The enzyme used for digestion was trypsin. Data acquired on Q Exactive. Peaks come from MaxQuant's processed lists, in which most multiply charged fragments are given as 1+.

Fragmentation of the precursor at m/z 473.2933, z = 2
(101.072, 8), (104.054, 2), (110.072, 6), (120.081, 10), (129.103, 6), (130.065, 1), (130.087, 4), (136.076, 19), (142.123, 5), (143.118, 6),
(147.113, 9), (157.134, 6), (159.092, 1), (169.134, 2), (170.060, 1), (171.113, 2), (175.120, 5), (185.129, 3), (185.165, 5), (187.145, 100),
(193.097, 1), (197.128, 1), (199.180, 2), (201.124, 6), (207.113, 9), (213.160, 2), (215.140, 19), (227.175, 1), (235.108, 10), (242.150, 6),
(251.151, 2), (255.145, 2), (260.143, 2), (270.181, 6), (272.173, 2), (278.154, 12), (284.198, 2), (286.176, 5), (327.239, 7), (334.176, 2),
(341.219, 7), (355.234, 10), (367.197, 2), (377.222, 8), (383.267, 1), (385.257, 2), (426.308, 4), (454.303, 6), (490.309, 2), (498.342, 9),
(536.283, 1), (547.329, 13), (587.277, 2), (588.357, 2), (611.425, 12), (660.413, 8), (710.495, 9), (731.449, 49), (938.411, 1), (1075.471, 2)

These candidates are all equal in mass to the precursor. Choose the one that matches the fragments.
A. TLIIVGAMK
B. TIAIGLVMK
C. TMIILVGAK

TIAIGLVMK, listed as B.

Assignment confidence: very strong
Annotation:
  147.113 y1 +K
  278.154 y2 +M
  377.222 y3 +V
  490.309 y4 +L
  547.329 y5 +G
  660.413 y6 +I
  731.449 y7 +A
  215.140 b2 +TI
  286.176 b3 +A
  129.103 y1-H2O
  130.087 y1-NH3
  260.143 y2-H2O
  197.128 b2-H2O
  187.145 a2
  143.118 int(IG-CO)
  157.134 int(IA-CO)
  171.113 int(IG)
  185.129 int(IA)
  185.165 int(LV-CO)
  213.160 int(LV)
  242.150 int(AIG)
  270.181 int(GLV)
  284.198 int(IGL)
  355.234 int(IAIG)
  383.267 int(IGLV)
  104.054 imm(M)